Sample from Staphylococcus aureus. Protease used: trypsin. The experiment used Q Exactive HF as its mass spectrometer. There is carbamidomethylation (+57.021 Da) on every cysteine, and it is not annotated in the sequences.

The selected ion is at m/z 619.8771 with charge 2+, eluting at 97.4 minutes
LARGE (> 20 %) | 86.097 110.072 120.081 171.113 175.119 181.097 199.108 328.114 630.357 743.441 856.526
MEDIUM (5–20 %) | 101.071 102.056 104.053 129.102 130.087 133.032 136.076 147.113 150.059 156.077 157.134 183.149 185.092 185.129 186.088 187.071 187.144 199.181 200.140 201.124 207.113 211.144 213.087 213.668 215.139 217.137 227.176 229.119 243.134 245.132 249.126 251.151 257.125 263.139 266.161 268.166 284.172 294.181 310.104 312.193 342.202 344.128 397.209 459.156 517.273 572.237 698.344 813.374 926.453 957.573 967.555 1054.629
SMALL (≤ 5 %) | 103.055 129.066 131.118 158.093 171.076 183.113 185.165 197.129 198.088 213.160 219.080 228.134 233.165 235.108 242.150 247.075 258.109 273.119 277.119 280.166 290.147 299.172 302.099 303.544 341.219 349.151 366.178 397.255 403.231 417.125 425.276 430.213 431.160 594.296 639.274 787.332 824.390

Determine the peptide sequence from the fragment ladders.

The precursor at m/z 619.8771, charge 2+, has a neutral mass of 1237.740 Da.

y ions in order from the C-terminus, measured from water plus a proton (19.018):
y1 175.119: +156.101 = R
y2 290.147: +115.028 = D
y3 403.231: +113.084 = L/I
y4 517.273: +114.042 = N
y5 630.357: +113.084 = L/I
y6 743.441: +113.084 = L/I
y7 856.526: +113.085 = L/I
y8 957.573: +101.047 = T
y9 1054.629: +97.056 = P
Subtracting the last y ion from MH+: 184.12 = maybe A + L/I; order not shown

Combined: <184.12>PTLLLNLDR. These steps give only the mass of each gap. Any L could be I.

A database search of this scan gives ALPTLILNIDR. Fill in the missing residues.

184.12: AL, 184.121 by calculation
Peptide mass: 1237.739 Da (calculated).

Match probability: 99%
Labelled peaks: 175.119 -> y1, 290.147 -> y2, 403.231 -> y3, 517.273 -> y4, 630.357 -> y5, 743.441 -> y6, 856.526 -> y7, 957.573 -> y8, 1054.629 -> y9, 185.129 -> b2, 158.093 -> y1-NH3, 273.119 -> y2-NH3, 157.134 -> a2, 294.181 -> internal LPT-H2O, 312.193 -> internal LPT, 341.219 -> internal ILN, 425.276 -> internal LPTL, 86.097 -> L/I immonium